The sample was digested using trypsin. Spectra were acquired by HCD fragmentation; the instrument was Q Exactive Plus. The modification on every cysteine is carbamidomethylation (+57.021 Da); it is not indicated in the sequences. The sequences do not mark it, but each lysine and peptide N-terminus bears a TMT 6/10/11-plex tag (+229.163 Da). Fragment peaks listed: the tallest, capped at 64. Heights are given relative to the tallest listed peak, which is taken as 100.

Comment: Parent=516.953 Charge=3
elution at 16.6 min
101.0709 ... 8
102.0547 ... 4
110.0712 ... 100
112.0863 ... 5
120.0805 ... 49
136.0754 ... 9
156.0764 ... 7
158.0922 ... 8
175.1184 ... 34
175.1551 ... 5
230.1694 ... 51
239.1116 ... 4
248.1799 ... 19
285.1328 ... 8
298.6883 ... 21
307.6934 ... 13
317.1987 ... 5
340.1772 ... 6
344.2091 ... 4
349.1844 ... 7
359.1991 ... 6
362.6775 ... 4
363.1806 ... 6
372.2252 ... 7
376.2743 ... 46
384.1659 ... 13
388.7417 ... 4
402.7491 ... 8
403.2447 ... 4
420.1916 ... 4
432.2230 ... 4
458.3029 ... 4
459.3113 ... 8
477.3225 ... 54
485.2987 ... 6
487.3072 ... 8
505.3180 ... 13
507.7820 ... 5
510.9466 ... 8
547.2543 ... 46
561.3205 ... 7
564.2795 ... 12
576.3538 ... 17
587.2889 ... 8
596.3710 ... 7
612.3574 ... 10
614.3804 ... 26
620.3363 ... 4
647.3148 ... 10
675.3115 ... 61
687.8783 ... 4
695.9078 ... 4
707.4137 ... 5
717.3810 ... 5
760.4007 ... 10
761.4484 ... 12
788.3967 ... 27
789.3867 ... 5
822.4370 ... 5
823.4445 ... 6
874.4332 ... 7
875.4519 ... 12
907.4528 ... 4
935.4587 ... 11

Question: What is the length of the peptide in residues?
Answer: Residue count: 9.

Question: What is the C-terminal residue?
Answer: Lysine, written K.

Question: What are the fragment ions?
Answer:
| m/z | ion |
|---|---|
| 376.2743 | y(1) +K |
| 477.3225 | y(2) +T |
| 614.3804 | y(3) +H |
| 307.6934 | y(3)²⁺ |
| 761.4484 | y(4) +F |
| 432.2230 | b(2) +DS |
| 547.2543 | b(3) +D |
| 675.3115 | b(4) +Q |
| 788.3967 | b(5) +I |
| 935.4587 | b(6) +F |
| 587.2889 | b(8)²⁺ +HT |
| 459.3113 | y(2)-H2O |
| 596.3710 | y(3)-H2O |
| 298.6883 | y(3)-H2O²⁺ |
| 372.2252 | y(4)-H2O²⁺ |
| 317.1987 | a(1) |
| 647.3148 | a(4) |
| 760.4007 | a(5) |
| 510.9466 | precursor-H2O³⁺ |
| 239.1116 | int HT |
| 285.1328 | int FH |
| 101.0709 | Imm-Q |
| 110.0712 | Imm-H |
| 120.0805 | Imm-F |
| 230.1694 | whole tag |

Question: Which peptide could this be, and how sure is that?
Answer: {"DSDQIFHTK": "secure"}